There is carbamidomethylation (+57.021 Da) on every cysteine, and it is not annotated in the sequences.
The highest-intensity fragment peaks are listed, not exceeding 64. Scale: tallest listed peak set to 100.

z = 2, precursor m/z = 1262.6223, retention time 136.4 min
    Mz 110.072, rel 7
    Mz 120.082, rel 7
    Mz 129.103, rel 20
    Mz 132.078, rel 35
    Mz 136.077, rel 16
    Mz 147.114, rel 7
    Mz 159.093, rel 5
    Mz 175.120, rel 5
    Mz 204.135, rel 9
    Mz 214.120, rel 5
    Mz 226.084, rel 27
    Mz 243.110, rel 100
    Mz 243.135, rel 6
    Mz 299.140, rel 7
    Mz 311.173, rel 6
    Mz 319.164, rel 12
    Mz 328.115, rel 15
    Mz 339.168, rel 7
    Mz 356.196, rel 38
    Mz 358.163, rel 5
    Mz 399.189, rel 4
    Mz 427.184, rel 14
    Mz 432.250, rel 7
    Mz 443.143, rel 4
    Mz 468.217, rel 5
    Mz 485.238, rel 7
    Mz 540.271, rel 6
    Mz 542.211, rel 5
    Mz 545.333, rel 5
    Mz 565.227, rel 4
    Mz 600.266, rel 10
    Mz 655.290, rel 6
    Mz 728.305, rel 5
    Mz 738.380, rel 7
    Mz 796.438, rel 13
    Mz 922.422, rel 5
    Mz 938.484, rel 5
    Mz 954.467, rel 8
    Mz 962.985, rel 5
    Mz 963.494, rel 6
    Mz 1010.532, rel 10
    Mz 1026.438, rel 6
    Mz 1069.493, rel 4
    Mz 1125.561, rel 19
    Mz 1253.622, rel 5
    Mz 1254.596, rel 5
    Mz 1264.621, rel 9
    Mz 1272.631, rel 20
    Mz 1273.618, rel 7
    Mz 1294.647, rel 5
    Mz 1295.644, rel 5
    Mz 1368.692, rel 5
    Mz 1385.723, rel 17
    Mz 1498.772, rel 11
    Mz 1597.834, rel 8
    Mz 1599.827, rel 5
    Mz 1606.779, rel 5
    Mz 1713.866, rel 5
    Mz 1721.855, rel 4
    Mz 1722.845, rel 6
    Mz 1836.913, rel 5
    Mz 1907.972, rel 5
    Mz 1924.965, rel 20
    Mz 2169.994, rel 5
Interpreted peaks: 147.114 y1 +K, 204.135 y2 +G, 319.164 y3 +D, 432.250 y4 +I, 545.333 y5 +L, 796.438 y7 +NH, 1010.532 y9 +VD, 1125.561 y10 +D, 1272.631 y11 +F, 1385.723 y12 +L, 1924.965 y17, 962.985 y17^2+, 243.110 b2 +NQ, 356.196 b3 +I, 485.238 b4 +E, 600.266 b5 +D, 1026.438 b9, 129.103 y1-H2O, 1368.692 y12-NH3, 1907.972 y17-NH3, 954.467 y17-NH3^2+, 226.084 b2-NH3, 339.168 b3-NH3, 468.217 b4-NH3, 1253.622 precursor-H2O^2+, 243.135 internal IE, 328.115 internal DPD, 358.163 internal IED, 427.184 internal PDDV, 443.143 internal DPDD, 540.271 internal PDDVI, 110.072 imm. H, 120.082 imm. F, 963.494 y17^2+ isotope
Match: NQIEDPDDVILFDVDNHLIDGK
P(correct): 0.99
Modified residues: none
Elemental formula: C110H170N28O40
Mass error: +6.8 ppm
Bond coverage: 15 of 21
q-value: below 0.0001
From protein: Tyrosine--tRNA ligase (CAALFM_C601050WA, Q59WU2)
Organism: Candida albicans

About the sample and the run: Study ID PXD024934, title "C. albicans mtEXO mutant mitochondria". This one is from Candida albicans. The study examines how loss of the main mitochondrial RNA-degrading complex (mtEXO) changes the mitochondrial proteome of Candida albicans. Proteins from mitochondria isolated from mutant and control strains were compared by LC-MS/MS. Digestion of the proteins employed trypsin. Fragment spectra were generated by HCD and measured on LTQ Orbitrap Elite.